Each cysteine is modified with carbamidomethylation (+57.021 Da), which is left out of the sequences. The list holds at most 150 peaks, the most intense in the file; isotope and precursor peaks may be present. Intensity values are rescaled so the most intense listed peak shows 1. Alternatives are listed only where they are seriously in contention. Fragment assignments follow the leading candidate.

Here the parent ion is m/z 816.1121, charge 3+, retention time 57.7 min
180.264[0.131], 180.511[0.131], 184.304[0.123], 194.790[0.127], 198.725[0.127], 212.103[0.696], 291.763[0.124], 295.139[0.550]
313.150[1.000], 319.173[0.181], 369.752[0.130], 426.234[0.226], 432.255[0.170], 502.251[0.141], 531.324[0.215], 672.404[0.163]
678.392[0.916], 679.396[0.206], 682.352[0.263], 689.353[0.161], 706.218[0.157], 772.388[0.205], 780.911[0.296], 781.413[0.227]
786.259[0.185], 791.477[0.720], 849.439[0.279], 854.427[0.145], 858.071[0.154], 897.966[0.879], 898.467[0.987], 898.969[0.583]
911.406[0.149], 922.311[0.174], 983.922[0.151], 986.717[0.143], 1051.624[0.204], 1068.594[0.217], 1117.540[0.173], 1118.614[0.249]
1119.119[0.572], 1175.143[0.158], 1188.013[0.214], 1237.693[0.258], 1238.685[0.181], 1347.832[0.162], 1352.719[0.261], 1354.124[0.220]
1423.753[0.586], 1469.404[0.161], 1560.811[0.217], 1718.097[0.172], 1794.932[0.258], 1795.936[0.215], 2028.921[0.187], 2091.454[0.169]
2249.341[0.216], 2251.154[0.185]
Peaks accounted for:
319.173,y3
432.255,y4
531.324,y5
678.392,y6
791.477,y7
1051.624,y9
1237.693,y11
1352.719,y12
1423.753,y13
1560.811,y14
780.911,y14++
849.439,y15++
1794.932,y16
897.966,y16++
1175.143,y21++
212.103,b2
313.150,b3
426.234,b4
295.139,b3-H2O
689.353,b13-H2O++
679.396,y6 M+1
781.413,y14++ M+1
898.467,y16++ M+1
898.969,y16++ M+2
1795.936,y16 M+1
Top candidate: PNTILLPHHADADFLLFVLSGR
Certainty: very high, 99%
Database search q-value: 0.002 | Measured neutral mass: 2445.314 Da

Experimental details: Sample from Glycine max. Sample details: material: seed (soy ingredient); extract: Tris-HCl urea DTT PVPP buffer, tryptic digest. Peptides were produced with trypsin as the protease. Instrument = Q Exactive; fragmentation = HCD.